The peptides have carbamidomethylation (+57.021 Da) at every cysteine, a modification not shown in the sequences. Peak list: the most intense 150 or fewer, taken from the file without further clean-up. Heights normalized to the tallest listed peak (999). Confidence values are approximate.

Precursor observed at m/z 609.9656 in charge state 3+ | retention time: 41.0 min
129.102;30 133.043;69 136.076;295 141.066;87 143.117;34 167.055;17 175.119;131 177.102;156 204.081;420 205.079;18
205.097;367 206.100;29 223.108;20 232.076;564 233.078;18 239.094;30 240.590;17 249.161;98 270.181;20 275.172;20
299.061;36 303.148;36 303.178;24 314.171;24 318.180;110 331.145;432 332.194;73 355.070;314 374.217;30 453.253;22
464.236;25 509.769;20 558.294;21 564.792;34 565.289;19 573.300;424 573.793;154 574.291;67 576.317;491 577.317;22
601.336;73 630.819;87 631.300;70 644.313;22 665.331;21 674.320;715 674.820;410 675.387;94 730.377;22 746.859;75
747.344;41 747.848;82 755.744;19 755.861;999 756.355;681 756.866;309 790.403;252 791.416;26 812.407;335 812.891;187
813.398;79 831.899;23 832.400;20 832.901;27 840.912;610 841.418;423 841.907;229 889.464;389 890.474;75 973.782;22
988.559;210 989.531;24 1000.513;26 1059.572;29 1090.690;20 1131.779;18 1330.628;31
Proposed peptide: FGLYSDQMRENLAQR
Estimated confidence: 99%
Molecular formula: C78H122N24O25S
Precursor mass error: +0.9 ppm
Intensity explained: 48%
Bond coverage: 11 of 14
Explained peaks: 136.076 [immonium Y], 175.119 [y1], 177.102 [a2], 205.097 [b2], 206.100 [b2 isotope], 303.178 [y2], 318.180 [b3], 374.217 [y3], 564.792 [y9-NH3++], 565.289 [y9-NH3++ isotope], 573.300 [y9++], 601.336 [y5], 630.819 [y10++], 665.331 [y11-H2O++], 674.320 [y11++], 674.820 [y11++ isotope], 730.377 [y6], 746.859 [y12-H2O++], 747.344 [y12-NH3++], 755.861 [y12++], 812.407 [y13++], 831.899 [y14-H2O++], 832.400 [y14-H2O++ isotope], 832.901 [y14-H2O++ 2nd isotope], 840.912 [y14++], 841.418 [y14++ isotope], 1000.513 [y8-NH3], 1330.628 [y11-NH3]

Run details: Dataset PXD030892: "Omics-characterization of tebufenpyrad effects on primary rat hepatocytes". The biological source of the sample is Rattus norvegicus. Cleaved with trypsin. Data were collected on Q Exactive.